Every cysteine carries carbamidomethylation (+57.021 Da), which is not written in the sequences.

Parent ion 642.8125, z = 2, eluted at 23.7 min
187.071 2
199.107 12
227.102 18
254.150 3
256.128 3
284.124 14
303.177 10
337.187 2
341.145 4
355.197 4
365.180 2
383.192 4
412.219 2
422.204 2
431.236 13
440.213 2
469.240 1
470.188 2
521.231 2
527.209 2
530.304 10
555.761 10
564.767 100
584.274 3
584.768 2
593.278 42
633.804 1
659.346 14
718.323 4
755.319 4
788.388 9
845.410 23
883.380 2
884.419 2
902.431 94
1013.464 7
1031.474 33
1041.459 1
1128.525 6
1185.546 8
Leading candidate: VGPEGGEEVQGAR
Certainty: 99%
Could also be: none in contention
Modified residues: none; Formula: C52H85N17O21; Calculated mass: 1283.6106 Da; Mass error: -0.1 ppm; Backbone bonds with an ion: 10 of 12; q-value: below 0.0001; Stretches of unproven order: G11-R13
Fragment matches: [(564.767, "y11(2+)"), (902.431, "y9"), (593.278, "y12(2+)"), (1031.474, "y10"), (845.410, "y8"), (227.102, "int. PE"), (284.124, "int. GPE"), (659.346, "y6"), (431.236, "y4"), (199.107, "int. PE-28"), (530.304, "y5"), (555.761, "y11-18(2+)"), (303.177, "y3"), (788.388, "y7"), (1185.546, "y12"), (1013.464, "y10-18"), (1128.525, "y11"), (383.192, "b4"), (755.319, "b8"), (355.197, "a4"), (341.145, "int. GPEG"), (584.274, "y12-18(2+)"), (254.150, "b3"), (412.219, "a5"), (440.213, "b5"), (422.204, "b5-18"), (470.188, "int. PEGGE"), (584.768, "y12-17(2+)"), (187.071, "int. EG"), (884.419, "y9-18"), (365.180, "b4-18"), (633.804, "precursor-18(2+)")]

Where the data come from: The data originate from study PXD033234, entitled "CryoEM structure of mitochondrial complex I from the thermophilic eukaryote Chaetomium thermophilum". The sample analysed here came from Thermochaetoides thermophila. The peptides result from digestion with trypsin. Fragment spectra were generated by HCD and measured on Orbitrap Fusion Lumos.